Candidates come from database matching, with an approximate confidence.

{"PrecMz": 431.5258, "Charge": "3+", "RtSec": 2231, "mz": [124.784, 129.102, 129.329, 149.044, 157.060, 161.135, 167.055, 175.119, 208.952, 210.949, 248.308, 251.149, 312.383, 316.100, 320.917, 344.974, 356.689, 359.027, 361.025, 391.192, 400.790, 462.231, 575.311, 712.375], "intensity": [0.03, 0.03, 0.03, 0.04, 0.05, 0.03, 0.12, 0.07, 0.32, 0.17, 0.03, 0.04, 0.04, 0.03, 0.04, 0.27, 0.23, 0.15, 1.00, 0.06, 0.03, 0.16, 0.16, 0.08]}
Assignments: y(1) +R at 175.12; y(3) +SE at 391.19; y(4) +A at 462.23; y(5) +L at 575.31; y(6) +H at 712.38; y(6)^2+ at 356.69
Top hit: S[+79.9663]DNALHLASER
Assignment confidence: 99%
PTMs: phosphorylation on S1
Elemental formula: C49H82N17O22P
Theoretical neutral mass: 1291.5558 Da
Backbone bonds with an ion: 5 of 10
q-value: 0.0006
Source protein: Prickle-like protein 2 (PRICKLE2, Q7Z3G6)
Residues: 695-705
Protein's organism: Homo sapiens
Order not fixed by the main ion series: S1-L5, S9-E10

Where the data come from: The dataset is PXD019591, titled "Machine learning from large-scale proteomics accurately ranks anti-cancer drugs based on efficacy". Organism: Homo sapiens. Conditions of this sample: material: cancer cell line. Digestion enzyme: trypsin. Measurements were performed with Q Exactive Plus as the instrument.